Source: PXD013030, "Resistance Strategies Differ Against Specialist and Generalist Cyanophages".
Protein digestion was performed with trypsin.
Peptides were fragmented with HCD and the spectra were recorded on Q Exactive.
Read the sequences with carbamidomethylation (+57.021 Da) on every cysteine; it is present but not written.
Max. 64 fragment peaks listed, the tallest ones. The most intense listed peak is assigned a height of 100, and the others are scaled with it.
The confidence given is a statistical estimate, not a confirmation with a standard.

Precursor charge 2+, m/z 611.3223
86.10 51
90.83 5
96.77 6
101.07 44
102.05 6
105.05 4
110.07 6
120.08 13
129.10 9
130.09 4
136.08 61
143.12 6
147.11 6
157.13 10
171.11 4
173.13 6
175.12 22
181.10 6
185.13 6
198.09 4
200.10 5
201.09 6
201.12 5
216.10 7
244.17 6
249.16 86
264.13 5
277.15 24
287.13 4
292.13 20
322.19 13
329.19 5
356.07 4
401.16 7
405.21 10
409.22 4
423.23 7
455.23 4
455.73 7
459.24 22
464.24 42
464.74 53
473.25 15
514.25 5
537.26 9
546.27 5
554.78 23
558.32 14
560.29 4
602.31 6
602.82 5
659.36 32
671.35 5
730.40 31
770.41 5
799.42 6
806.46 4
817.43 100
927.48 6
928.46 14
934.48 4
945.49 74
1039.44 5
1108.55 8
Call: LYQSATVHFR [99%]
Share of listed intensity explained: 82%; Backbone bonds with an ion: 9 of 9; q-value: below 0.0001; Precursor neutral mass: 1220.630 Da; Order not fixed by the main ion series: none
Interpreted peaks: 175.12 (y1); 322.19 (y2); 459.24 (y3); 558.32 (y4); 659.36 (y5); 730.40 (y6); 817.43 (y7); 409.22 (y7(2+)); 945.49 (y8); 473.25 (y8(2+)); 1108.55 (y9); 554.78 (y9(2+)); 277.15 (b2); 405.21 (b3); 799.42 (y7-18); 927.48 (y8-18); 928.46 (y8-17); 464.24 (y8-18(2+)); 464.74 (y8-17(2+)); 249.16 (a2); 173.13 (int TV-28); 198.09 (int QS-18); 201.12 (int TV); 216.10 (int QS); 264.13 (int YQ-28); 287.13 (int QSA); 292.13 (int YQ); 86.10 (Imm-L/I); 101.07 (Imm-Q); 110.07 (Imm-H); 120.08 (Imm-F); 136.08 (Imm-Y)